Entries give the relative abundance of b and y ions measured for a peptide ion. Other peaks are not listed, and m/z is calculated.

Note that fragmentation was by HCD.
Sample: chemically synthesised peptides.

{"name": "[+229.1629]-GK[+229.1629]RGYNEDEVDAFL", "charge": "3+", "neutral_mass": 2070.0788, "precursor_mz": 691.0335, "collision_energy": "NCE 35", "mzs": [132.102,279.170,400.779,567.843,632.364,689.878,754.399,803.933,861.447,896.965,970.499], "intensities": [70,130,10,30,40,310,240,50,999,230,20], "assignment": ["y1","y2","b3++","b6++","b7++","b8++","b9++","b10++","b11++","b12++","b13++"]}

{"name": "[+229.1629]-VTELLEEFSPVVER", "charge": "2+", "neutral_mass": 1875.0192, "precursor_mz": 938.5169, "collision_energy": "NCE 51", "mzs": [175.119,304.162,329.239,403.230,430.286,502.298,559.329,599.351,672.413,686.383,785.497,833.452,914.540,962.494,1043.582], "intensities": [739,90,639,90,380,20,999,110,639,30,250,40,170,20,70], "assignment": ["y1","y2","b1","y3","b2","y4","b3","y5","b4","y6","b5","y7","b6","y8","b7"]}

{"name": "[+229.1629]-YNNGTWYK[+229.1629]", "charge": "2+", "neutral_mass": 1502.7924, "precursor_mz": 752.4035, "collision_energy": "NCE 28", "mzs": [376.276,393.234,507.276,539.339,621.319,678.341,725.418,779.389,883.488,965.468,997.530,1111.573,1128.531], "intensities": [999,969,430,679,300,230,729,500,549,430,380,619,400], "assignment": ["y1","b1","b2","y2","b3","b4","y3","b5","y5","b6","y6","y7","b7"]}

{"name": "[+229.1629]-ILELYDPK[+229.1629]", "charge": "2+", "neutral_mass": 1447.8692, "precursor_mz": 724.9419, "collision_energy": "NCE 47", "mzs": [343.254,376.276,456.338,473.328,585.381,588.355,698.465,861.528,976.555], "intensities": [619,280,260,999,360,10,70,20,50], "assignment": ["b1","y1","b2","y2","b3","y3","b4","b5","b6"]}